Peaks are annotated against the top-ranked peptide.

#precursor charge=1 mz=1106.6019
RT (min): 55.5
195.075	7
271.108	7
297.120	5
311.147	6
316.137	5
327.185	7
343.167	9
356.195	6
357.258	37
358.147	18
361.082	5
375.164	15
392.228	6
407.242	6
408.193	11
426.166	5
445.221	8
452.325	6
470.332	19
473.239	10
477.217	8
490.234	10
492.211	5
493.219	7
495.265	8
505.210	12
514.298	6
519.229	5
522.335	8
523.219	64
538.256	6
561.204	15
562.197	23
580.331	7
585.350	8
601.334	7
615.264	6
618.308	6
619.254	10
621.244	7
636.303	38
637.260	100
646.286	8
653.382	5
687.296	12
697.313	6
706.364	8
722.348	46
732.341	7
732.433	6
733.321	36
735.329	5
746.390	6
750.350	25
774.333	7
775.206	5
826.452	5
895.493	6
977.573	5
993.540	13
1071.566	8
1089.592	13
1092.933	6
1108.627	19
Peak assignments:
357.258,y3
470.332,y4
585.350,y5
732.433,y6
895.493,y7
375.164,b3
637.260,b5
750.350,b6
452.325,y4-H2O
505.210,b4-NH3
619.254,b5-H2O
732.341,b6-H2O
733.321,b6-NH3
722.348,a6
1089.592,precursor-NH3
408.193,int(PYF)
426.166,int(YFD)
473.239,int(FDIP)
523.219,int(PYFD)
636.303,int(PYFDI)
Peptide call: NPYFDIPKI
Reliability: very strong, 99%
Mods: none
Monoisotopic mass: 1105.5808 Da
Share of listed intensity explained: 58%
Protein match: Unconventional myosin-VI (MYO6, Q9UM54)
Location: 98-106
Measured neutral mass: 1105.595 Da

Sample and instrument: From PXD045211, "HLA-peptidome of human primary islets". Organism: Homo sapiens. Sample conditions: material: pancreatic islets; clinical group: non-diabetic donor; treatment: none (untreated); extract: HLA class I-bound peptides (W6/32 immunoprecipitation). No protease step here; the peptides were measured undigested. The instrument in this experiment was timsTOF SCP.